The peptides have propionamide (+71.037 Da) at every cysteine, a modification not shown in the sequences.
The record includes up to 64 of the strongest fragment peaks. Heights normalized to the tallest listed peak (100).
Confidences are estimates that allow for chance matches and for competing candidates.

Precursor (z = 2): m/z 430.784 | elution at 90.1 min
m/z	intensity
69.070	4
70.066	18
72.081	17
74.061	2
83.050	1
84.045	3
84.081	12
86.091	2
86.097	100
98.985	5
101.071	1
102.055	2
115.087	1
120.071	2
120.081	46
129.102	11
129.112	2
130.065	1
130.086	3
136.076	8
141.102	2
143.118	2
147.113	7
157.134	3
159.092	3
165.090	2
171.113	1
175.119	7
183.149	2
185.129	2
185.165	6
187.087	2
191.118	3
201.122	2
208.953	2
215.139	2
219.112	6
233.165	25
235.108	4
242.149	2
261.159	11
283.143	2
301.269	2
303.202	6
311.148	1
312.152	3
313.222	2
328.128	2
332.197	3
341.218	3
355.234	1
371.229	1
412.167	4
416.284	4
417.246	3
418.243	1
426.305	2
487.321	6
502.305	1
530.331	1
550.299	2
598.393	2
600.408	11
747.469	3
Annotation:
- y1, 147.11
- y3, 303.20
- y4, 416.28
- y5, 487.32
- y6, 600.41
- y7, 747.47
- b2, 261.16
- y1-H2O, 129.10
- y1-NH3, 130.09
- a2, 233.17
- int(LG-CO), 143.12
- int(LA-CO), 157.13
- int(LG), 171.11
- int(LA), 185.13
- int(ALG), 242.15
- int(FLA), 332.20
- int(ALGV), 341.22
- int(LALG), 355.23
- imm V, 72.08
- imm K-NH3, 84.08
- imm L/I, 86.10
- imm F, 120.08
Proposed peptides:
  IFLALGVK	99%
Formula: C43H73N9O9; Share of listed intensity explained: 70%; Bond coverage: 6 of 7; From protein: Myosin motor domain-containing protein (PANT1444_LOCUS8416, A0A7S0HLT6); Order not fixed by the main ion series: G6-V7

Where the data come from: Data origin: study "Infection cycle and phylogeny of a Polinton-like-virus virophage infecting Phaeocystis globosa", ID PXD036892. Proteins were digested with trypsin. Dissociation method: HCD.